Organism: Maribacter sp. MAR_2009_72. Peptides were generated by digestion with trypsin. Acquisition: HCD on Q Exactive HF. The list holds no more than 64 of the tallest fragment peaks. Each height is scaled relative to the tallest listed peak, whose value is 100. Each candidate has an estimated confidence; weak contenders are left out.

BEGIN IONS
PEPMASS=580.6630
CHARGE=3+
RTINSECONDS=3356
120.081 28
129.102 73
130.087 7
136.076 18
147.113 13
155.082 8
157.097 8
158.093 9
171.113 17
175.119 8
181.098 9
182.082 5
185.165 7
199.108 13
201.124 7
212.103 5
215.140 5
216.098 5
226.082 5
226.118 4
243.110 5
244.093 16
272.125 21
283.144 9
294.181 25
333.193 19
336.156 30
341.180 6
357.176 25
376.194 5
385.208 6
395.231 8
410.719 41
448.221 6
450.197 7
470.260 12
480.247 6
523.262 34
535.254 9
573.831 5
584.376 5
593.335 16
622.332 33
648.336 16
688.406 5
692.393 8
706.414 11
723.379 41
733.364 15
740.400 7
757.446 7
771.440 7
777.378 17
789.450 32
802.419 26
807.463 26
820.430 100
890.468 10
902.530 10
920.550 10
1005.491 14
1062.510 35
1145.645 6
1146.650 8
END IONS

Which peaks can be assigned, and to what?
175.119 -> y1, 376.194 -> y3, 523.262 -> y4, 622.332 -> y5, 723.379 -> y6, 820.430 -> y7, 410.719 -> y7 2+, 593.335 -> b5, 706.414 -> b6, 807.463 -> b7, 920.550 -> b8, 158.093 -> y1-NH3, 802.419 -> y7-H2O, 688.406 -> b6-H2O, 789.450 -> b7-H2O, 395.231 -> b7-H2O 2+, 902.530 -> b8-H2O, 171.113 -> int. PT-CO, 181.098 -> int. PT-H2O, 199.108 -> int. PT, 201.124 -> int. SI, 215.140 -> int. IT, 448.221 -> int. VFNS, 120.081 -> Imm-F, 136.076 -> Imm-Y

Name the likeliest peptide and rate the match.
KLYTSITIPTVFNSR - very high, 99%
Probably mixed in: NELLIQNPGY (2+, m/z 580.80): 182.082 -> y1, 244.093 -> b2, 336.156 -> y3, 357.176 -> b3, 450.197 -> y4, 470.260 -> b4